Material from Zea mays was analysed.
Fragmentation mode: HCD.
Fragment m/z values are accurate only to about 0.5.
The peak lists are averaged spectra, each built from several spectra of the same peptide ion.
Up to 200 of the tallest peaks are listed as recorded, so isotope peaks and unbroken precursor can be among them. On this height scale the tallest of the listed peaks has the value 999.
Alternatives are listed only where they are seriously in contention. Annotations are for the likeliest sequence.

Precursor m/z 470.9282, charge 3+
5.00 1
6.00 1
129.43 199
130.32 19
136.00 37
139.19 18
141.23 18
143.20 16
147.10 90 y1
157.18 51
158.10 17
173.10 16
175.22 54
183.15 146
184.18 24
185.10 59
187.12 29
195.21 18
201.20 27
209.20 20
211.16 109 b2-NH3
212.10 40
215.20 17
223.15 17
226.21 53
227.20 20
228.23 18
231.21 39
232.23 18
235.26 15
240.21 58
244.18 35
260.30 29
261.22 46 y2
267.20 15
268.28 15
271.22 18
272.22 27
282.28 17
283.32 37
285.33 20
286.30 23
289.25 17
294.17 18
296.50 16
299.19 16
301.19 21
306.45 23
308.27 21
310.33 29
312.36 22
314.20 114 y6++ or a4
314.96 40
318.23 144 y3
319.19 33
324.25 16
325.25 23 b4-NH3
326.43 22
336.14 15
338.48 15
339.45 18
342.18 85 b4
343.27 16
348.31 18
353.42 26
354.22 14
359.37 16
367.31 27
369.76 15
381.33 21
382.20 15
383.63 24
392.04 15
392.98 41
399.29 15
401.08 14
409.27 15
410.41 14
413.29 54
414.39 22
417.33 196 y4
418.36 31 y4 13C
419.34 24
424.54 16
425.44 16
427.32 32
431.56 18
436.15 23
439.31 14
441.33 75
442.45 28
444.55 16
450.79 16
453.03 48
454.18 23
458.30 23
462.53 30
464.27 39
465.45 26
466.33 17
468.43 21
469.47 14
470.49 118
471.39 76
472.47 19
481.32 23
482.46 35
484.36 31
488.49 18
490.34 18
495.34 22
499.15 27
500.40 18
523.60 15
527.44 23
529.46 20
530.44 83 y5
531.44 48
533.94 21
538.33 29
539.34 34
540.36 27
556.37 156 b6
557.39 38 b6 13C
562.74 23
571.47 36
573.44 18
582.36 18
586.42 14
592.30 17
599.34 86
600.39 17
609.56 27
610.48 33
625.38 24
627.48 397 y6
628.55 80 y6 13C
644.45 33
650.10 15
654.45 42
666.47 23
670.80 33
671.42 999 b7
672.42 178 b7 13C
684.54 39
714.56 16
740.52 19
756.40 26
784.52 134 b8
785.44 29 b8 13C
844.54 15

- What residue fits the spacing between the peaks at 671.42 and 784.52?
  The spacing comes out at 113.10. That corresponds to leucine or isoleucine (L/I), residue mass 113.08.

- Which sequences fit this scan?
  RAGGVDDLPLVGNK (99%)

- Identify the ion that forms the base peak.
  For m/z 671.42, the assignment is b7: the first 7 residues (RAGGVDD), charge 1+.

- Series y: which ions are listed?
  y1, y2, y3, y4, y5 and y6.